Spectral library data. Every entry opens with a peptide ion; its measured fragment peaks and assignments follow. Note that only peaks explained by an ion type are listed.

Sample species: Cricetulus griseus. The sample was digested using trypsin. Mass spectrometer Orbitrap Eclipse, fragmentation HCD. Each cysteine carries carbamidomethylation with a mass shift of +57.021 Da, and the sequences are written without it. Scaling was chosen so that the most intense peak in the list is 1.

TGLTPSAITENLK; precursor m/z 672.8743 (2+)
129.102;0.29 "y1-H2O",
147.113;0.15 "y1",
159.077;0.11 "b2",
272.161;0.21 "b3",
355.198;0.16 "b4-H2O",
373.209;0.22 "b4",
486.773;0.25 "y9++",
537.297;0.12 "y10++",
604.332;0.10 "y5",
663.871;0.16 "precursor-H2O++",
875.484;0.12 "y8",
972.537;1.00 "y9",
1073.586;0.15 "y10"
Estimated probability: 0.99